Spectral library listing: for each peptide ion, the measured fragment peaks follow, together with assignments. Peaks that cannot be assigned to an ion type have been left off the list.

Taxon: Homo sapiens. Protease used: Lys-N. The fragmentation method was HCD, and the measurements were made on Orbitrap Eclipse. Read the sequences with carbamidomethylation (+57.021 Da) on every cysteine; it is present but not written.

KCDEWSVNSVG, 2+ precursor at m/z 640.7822
133.042	15 C(cam) immonium
159.092	19 W immonium
159.112	27 int. SV-CO
175.108	34 y2+
184.071	40 int. NS-H2O
187.107	31 int. SV
202.082	42 int. NS
272.106	14 b2-NH3+
283.140	19 int. SVN-H2O
301.149	15 int. SVN
501.216	12 b8-H2O++
533.198	17 b4+
544.726	40 b9-H2O++
545.218	15 b9-NH3++
553.730	29 b9++
719.275	58 b5+
788.296	63 b6-H2O+
806.306	100 b6+
887.375	19 b7-H2O+
905.377	97 b7+
1019.424	46 b8+
1088.432	68 b9-H2O+
1106.436	26 b9+
How sure: 0.99